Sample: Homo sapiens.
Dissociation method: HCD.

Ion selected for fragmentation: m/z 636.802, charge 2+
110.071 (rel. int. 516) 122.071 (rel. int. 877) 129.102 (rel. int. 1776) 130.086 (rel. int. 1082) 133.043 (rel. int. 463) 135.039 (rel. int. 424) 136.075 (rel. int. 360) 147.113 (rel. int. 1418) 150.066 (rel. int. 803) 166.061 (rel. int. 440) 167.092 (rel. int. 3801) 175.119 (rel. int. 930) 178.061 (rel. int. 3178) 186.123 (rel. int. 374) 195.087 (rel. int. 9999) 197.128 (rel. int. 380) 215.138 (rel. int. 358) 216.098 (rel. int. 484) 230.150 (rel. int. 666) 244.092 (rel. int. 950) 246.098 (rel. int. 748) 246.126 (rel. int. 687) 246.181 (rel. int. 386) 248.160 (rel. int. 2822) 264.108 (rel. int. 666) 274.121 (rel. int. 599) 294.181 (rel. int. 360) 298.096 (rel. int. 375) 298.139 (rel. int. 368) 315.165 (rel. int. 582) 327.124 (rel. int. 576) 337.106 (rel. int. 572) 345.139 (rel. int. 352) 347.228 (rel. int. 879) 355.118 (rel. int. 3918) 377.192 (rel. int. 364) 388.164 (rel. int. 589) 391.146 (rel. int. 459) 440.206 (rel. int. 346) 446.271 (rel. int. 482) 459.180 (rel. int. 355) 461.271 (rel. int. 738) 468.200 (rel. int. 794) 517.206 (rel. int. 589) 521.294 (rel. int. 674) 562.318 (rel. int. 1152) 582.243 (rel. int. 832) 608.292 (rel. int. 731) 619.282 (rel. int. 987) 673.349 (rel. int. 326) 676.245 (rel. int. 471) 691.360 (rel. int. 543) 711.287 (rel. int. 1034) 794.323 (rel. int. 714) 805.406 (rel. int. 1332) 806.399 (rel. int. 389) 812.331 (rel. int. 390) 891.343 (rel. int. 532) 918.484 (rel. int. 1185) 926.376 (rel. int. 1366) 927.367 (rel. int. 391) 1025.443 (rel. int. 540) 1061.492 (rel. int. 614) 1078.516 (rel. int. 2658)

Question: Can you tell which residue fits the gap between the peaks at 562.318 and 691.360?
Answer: Delta = 129.042; match: glutamate (E) (residue mass 129.043).

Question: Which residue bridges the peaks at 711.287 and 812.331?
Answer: The distance between the peaks is 101.044, which fits the residue mass of threonine (T), 101.048.

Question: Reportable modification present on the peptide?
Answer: Yes, this peptide has carbamidomethylation on C3.

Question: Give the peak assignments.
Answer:
110.071	imm. H
129.102	y1-H2O
130.086	y1-NH3
133.043	imm. C(cam)
147.113	y1
167.092	a2
195.087	b2
216.098	int. TN
230.150	y2-H2O
244.092	int. NE
246.126	int. C[Carbamidomethyl]L-CO
248.160	y2
274.121	int. C[Carbamidomethyl]L
298.096	int. HC[Carbamidomethyl]
315.165	int. TNV
327.124	a3
337.106	b3-H2O
345.139	int. NET
347.228	y3
355.118	b3
388.164	int. C[Carbamidomethyl]LN
440.206	a4
459.180	int. NETN
461.271	y4
468.200	b4
517.206	int. C[Carbamidomethyl]LNE
562.318	y5
582.243	b5
608.292	y10(2+)
673.349	y6-H2O
691.360	y6
711.287	b6
794.323	b7-H2O
805.406	y7
812.331	b7
918.484	y8
926.376	b8
1025.443	b9
1061.492	y9-NH3
1078.516	y9

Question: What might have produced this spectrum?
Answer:
1) GHC[Carbamidomethyl]LNETNVTK	secure, 99%

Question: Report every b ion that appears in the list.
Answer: b2, b3, b4, b5, b6, b7, b8 and b9.

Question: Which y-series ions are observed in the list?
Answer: y1, y2, y3, y4, y5, y6, y7, y8, y9 and y10.

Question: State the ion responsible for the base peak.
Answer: The ion observed at m/z 195.087 is b2. It represents the first 2 residues (GH), charge 1+.